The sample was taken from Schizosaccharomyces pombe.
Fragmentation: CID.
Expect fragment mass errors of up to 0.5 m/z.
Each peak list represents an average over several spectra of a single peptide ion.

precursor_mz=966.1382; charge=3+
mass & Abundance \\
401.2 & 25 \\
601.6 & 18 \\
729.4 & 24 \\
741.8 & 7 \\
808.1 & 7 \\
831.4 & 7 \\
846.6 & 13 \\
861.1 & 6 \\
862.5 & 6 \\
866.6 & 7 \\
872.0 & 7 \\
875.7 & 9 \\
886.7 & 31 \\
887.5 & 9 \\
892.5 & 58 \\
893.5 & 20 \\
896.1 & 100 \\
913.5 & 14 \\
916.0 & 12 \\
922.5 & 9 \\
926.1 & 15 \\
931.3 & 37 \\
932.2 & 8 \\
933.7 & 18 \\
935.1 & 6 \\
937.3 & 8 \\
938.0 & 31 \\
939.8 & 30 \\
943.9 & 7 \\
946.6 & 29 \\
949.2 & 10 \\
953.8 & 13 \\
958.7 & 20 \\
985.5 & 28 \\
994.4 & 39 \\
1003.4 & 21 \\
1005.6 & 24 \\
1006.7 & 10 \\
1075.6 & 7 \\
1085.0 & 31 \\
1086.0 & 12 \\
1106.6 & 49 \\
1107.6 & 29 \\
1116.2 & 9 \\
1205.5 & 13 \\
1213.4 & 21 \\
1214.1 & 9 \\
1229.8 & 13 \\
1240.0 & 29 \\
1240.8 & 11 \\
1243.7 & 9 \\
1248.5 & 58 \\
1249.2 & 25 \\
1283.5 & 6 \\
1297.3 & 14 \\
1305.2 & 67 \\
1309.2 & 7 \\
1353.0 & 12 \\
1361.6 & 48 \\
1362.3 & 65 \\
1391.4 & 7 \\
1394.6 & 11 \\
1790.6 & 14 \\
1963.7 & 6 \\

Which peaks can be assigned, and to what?
y3 401.2, y6 729.4, b14^2+ 846.6, y7 892.5, y7 M+1 893.5, b15^2+ 896.1, b16-H2O^2+ 937.3, b16^2+ 946.6, b17-H2O^2+ or b17-NH3^2+ 994.4, b17^2+ 1003.4, y8 1005.6, y8 M+1 1006.7, b18-H2O^2+ 1075.6, y9 1106.6, y9 M+1 1107.6, b20^2+ 1213.4, b21-NH3^2+ or b21-H2O^2+ 1240.0, b21^2+ 1248.5, b22^2+ 1305.2, b23^2+ 1361.6

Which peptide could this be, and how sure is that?
IFQEYLEHDTDDANVTLYQEAILR
Posterior probability: 98%
Alternatives: -

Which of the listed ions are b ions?
b14, b15, b16, b17, b20, b21, b22 and b23.

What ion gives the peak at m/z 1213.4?
The peak at m/z 1213.4 comes from b20^2+, that is, the first 20 residues (IFQEYLEHDTDDANVTLYQE), charge 2+.

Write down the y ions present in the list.
y3, y6, y7, y8 and y9.